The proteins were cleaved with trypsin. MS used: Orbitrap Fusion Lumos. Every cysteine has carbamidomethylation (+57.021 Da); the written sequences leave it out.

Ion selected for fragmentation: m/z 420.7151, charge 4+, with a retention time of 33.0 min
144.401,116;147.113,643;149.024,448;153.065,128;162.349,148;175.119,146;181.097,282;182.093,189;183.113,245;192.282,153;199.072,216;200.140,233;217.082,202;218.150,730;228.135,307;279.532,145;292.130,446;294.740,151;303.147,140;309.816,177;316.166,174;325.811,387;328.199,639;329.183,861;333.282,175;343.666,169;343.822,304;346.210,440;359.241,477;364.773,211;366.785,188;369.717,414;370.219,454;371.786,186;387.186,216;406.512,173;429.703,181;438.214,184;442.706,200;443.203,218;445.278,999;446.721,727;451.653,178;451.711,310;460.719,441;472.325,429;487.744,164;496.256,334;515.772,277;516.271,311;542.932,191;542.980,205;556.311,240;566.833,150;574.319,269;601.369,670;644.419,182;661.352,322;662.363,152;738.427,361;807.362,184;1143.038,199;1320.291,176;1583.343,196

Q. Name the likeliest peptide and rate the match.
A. YQKHESFVSEVQAK (0.99)

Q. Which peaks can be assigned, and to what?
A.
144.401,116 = n/a;147.113,643 = y1;149.024,448 = n/a;153.065,128 = n/a;162.349,148 = n/a;175.119,146 = n/a;181.097,282 = n/a;182.093,189 = n/a;183.113,245 = n/a;192.282,153 = n/a;199.072,216 = n/a;200.140,233 = y2-H2O;217.082,202 = n/a;218.150,730 = y2;228.135,307 = n/a;279.532,145 = n/a;292.130,446 = b2;294.740,151 = n/a;303.147,140 = n/a;309.816,177 = n/a;316.166,174 = n/a;325.811,387 = n/a;328.199,639 = y3-H2O;329.183,861 = y3-NH3;333.282,175 = n/a;343.666,169 = b5 2+;343.822,304 = n/a;346.210,440 = y3;359.241,477 = n/a;364.773,211 = n/a;366.785,188 = n/a;369.717,414 = n/a;370.219,454 = n/a;371.786,186 = n/a;387.186,216 = b6 2+;406.512,173 = n/a;429.703,181 = n/a;438.214,184 = n/a;442.706,200 = n/a;443.203,218 = n/a;445.278,999 = y4;446.721,727 = n/a;451.653,178 = n/a;451.711,310 = b7-H2O 2+;460.719,441 = b7 2+;472.325,429 = n/a;487.744,164 = n/a;496.256,334 = n/a;515.772,277 = n/a;516.271,311 = n/a;542.932,191 = n/a;542.980,205 = n/a;556.311,240 = y5-H2O;566.833,150 = n/a;574.319,269 = y5;601.369,670 = n/a;644.419,182 = n/a;661.352,322 = y6;662.363,152 = n/a;738.427,361 = n/a;807.362,184 = n/a;1143.038,199 = n/a;1320.291,176 = n/a;1583.343,196 = n/a

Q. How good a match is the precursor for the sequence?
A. The calculated m/z comes out at 420.7151, for an error of -0.1 ppm.

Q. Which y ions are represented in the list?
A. y1, y2, y3, y4, y5 and y6.